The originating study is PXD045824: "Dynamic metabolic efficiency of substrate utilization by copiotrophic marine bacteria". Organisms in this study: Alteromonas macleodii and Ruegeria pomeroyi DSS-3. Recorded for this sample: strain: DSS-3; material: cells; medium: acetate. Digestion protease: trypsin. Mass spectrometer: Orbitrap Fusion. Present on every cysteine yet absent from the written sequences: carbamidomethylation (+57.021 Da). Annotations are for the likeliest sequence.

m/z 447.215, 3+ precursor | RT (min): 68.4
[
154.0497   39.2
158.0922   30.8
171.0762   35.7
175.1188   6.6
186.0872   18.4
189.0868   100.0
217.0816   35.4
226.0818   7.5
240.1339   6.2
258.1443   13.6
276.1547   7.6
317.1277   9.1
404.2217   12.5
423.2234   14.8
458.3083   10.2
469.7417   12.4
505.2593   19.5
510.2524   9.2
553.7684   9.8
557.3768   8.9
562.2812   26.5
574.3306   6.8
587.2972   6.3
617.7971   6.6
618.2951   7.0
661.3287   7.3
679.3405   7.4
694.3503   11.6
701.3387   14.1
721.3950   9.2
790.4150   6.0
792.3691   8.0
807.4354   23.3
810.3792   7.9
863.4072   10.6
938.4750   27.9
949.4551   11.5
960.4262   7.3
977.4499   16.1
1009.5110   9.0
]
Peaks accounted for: 276.1547 (y2 +EK); 423.2234 (y3 +F); 694.3503 (y5 +RD); 807.4354 (y6 +I); 404.2217 (y6²⁺); 938.4750 (y7 +M); 469.7417 (y7²⁺); 1009.5110 (y8 +A); 505.2593 (y8²⁺); 562.2812 (y9²⁺ +N); 217.0816 (b2 +SE); 258.1443 (y2-H2O); 790.4150 (y6-NH3); 553.7684 (y9-NH3²⁺); 617.7971 (y10-H2O²⁺); 618.2951 (y10-NH3²⁺); 189.0868 (a2); 158.0922 (internal-NA-CO); 186.0872 (internal-NA); 317.1277 (internal-NAM)
Potential peptides:
* SENAMIRDFEK 99%
Molecular formula: C56H90N16O20S; Monoisotopic mass: 1338.6238 Da; Intensity explained: 63%; From protein: Toluene tolerance family protein (SPO3726, Q5LM38); Location: 56-66; Species: Ruegeria pomeroyi; Neutral mass: 1338.623 Da